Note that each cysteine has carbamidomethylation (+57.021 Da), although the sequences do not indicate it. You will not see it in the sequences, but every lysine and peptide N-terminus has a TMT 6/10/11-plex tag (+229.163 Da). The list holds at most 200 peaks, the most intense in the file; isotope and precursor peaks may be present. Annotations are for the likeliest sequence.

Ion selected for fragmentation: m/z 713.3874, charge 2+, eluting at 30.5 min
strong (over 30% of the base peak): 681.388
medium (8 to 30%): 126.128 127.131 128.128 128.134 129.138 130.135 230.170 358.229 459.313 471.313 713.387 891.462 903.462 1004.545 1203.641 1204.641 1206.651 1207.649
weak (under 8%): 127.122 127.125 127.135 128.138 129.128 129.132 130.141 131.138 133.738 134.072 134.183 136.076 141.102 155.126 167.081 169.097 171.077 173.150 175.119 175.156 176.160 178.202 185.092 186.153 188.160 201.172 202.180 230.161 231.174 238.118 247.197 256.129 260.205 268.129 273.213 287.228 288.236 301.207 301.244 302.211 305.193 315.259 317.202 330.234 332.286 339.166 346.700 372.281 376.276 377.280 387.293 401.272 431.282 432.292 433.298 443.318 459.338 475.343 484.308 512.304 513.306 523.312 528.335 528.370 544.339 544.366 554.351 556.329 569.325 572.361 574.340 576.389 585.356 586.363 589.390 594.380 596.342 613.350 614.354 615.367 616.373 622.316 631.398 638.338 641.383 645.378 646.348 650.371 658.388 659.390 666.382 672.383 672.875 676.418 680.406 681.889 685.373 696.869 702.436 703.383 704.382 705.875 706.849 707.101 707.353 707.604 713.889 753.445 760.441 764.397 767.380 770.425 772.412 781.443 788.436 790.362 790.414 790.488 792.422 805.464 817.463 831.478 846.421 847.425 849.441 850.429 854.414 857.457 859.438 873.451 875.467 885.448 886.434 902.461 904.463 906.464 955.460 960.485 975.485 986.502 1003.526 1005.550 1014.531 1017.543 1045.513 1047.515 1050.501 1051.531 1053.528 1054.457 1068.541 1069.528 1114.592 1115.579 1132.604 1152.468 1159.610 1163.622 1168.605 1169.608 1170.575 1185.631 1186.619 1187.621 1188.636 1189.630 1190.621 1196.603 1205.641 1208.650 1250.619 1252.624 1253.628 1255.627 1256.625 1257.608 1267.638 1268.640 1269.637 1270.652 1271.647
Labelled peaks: 126.128 [reporter]; 127.122 [reporter]; 127.125 [reporter]; 127.131 [reporter]; 127.135 [reporter]; 128.128 [reporter]; 128.134 [reporter]; 128.138 [reporter]; 129.128 [reporter]; 129.132 [reporter]; 129.138 [reporter]; 130.135 [reporter]; 130.141 [reporter]; 131.138 [reporter]; 230.170 [tag ion]; 231.174 [tag ion iso1]; 330.234 [a1]; 358.229 [b1]; 376.276 [y1]; 377.280 [y1 iso1]; 443.318 [a2]; 459.313 [y2-CH4SO]; 471.313 [b2]; 523.312 [y2]; 544.366 [a3]; 554.351 [b3-H2O]; 572.361 [b3]; 574.340 [y3-CH4SO]; 631.398 [a4]; 638.338 [y3]; 641.383 [b4-H2O]; 659.390 [b4]; 681.388 [precursor-CH4SO^2]; 681.889 [precursor-CH4SO^2 iso1]; 703.383 [y4-CH4SO]; 704.382 [y4-CH4SO iso1]; 713.387 [precursor^2]; 713.889 [precursor^2 iso1]; 760.441 [a5]; 767.380 [y4]; 770.425 [b5-H2O]; 788.436 [b5]; 790.414 [y5-CH4SO]; 854.414 [y5]; 875.467 [a6]; 885.448 [b6-H2O]; 886.434 [b6-NH3]; 891.462 [y6-CH4SO]; 903.462 [b6]; 904.463 [b6 iso1]; 955.460 [y6]; 986.502 [b7-CH4SO]; 1004.545 [y7-CH4SO]; 1005.550 [y7-CH4SO iso1]; 1050.501 [b7]; 1068.541 [y7]
Ranking:
1. QLTSEDM[+15.9949]K - 99%
PTMs: oxidation on M7; Molecular formula: C54[13C]8H106N12[15N]2O21S; Theoretical neutral mass: 1424.7587 Da; Bond coverage: 7 of 7; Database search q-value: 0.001; From protein: Estradiol 17 beta-dehydrogenase 5 (Akr1c6, P70694); Residues whose order the peaks leave open: none

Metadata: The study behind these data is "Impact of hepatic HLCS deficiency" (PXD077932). The sample was sourced from Mus musculus. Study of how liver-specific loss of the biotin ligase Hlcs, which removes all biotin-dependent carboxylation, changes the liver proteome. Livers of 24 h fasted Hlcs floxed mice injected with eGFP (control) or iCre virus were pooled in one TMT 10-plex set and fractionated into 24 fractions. Sample conditions: run type: fraction series; material: liver; genotype: Hlcs floxed; time: 24 h fasted; tmt mix: eGFP-injected control and iCre-injected Hlcs liver knockout; fraction: 16. The digestion used trypsin. The spectra come from Orbitrap Fusion Lumos, and fragmentation was by HCD.